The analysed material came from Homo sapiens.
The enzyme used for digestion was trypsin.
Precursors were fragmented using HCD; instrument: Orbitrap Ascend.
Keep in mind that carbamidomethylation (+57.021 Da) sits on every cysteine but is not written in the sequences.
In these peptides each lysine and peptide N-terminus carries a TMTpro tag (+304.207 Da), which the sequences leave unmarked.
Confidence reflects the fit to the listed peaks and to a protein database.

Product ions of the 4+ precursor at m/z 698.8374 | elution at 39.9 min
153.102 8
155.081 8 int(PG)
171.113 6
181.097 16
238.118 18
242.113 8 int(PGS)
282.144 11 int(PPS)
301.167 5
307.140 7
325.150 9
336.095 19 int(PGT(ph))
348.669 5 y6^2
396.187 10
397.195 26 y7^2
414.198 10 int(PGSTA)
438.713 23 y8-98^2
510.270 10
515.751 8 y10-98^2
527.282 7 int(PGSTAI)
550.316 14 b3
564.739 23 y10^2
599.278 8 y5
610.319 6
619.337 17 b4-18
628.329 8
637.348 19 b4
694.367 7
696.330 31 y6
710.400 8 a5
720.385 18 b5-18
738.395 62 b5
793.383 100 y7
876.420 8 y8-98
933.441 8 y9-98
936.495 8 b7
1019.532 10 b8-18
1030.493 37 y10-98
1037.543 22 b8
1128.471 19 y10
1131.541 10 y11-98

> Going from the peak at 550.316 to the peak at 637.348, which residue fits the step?
It works out to 87.032, which fits serine (S) (residue mass 87.032).

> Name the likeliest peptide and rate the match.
{"SGTSTPTTPGSTAITPGT(ph)PPSYSSR": "near certain, 99%"}